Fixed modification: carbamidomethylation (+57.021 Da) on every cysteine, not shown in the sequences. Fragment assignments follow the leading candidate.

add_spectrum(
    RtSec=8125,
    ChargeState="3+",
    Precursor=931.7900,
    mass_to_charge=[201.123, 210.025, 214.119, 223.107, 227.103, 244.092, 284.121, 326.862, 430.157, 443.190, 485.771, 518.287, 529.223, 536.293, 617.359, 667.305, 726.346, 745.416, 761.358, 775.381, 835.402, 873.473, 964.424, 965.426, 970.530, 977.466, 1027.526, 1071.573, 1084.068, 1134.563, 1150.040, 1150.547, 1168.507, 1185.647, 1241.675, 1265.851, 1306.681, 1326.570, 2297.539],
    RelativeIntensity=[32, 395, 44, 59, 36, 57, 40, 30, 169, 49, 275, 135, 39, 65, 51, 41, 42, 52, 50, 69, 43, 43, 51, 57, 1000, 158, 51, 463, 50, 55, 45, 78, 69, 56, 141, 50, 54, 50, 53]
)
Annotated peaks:
- 227.103: int PE
- 244.092: int NE
- 284.121: int GPE
- 430.157: b4
- 485.771: y8(2+)
- 518.287: y4
- 529.223: b5
- 536.293: y9(2+)
- 617.359: y5
- 745.416: y6
- 873.473: y7
- 964.424: b8
- 965.426: b8 13C
- 970.530: y8
- 1071.573: y9
- 1168.507: b10
- 1241.675: y11
- 1326.570: b12
Sequence: DANEVCKFFGTGPEGLTPQQVETLR
Estimated confidence: 99%
Formula: C121H189N33O41S
Calculated mass: 2792.3439 Da
Error: +1.5 ppm
Share of listed intensity explained: 65%
Backbone bonds with an ion: 12 of 24
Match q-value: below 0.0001
Source protein: Calcium-transporting ATPase (sca-1, G5EEK8)
Residues: 8-32
Observed mass: 2792.348 Da
Residues whose order the peaks leave open: D1-E4, C6-F8, F9-G10, T11-G12, P13-E14, G15-L16, E22-R25

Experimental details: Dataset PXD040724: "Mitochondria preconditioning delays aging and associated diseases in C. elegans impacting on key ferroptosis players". Source organism: Caenorhabditis elegans. Digest: trypsin. The instrument was Q Exactive.